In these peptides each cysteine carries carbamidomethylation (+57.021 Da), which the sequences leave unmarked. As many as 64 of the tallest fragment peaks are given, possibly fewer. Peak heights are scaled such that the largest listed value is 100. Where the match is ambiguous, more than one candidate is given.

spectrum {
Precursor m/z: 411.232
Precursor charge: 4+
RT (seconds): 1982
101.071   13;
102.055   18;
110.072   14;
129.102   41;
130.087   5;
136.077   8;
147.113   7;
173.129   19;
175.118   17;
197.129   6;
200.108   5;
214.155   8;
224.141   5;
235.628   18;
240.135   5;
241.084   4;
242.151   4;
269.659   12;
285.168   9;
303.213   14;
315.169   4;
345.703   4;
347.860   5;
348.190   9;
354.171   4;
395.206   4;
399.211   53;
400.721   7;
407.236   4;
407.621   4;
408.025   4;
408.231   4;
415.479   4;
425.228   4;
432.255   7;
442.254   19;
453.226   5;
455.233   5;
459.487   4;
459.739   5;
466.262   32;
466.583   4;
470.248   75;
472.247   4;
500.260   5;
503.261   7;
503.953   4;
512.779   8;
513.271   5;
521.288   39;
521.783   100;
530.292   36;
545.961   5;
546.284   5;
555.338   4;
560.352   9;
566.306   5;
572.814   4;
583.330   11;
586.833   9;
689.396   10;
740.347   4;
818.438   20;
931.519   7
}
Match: RQNAIQLEEKEKR, probability 0.99
Mods: none
Chemical formula: C68H120N24O23
Explained intensity: 69%
Backbone bonds with an ion: 11 of 12
Measured neutral mass: 1640.899 Da
What each peak is:
101.071  immonium Q
102.055  immonium E
175.118  y1
200.108  b3^2
214.155  int(IQ-CO)
235.628  b4^2
242.151  int(IQ)
285.168  b2
303.213  y2
399.211  b3
400.721  y6-H2O^2
432.255  y3
442.254  a4
453.226  b4-NH3
466.262  y7^2
470.248  b4
521.288  y8-H2O^2
521.783  y8-NH3^2
530.292  y8^2
555.338  a5
560.352  y4
566.306  b5-NH3
583.330  b5
586.833  y9^2
689.396  y5
818.438  y6
931.519  y7

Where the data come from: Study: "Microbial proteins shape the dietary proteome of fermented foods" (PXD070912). Sample details: material: tempeh; extract: SDS lysate, S-Trap tryptic peptides. Proteins were digested with trypsin. Spectra were acquired by HCD fragmentation; the instrument was Orbitrap Exploris 480.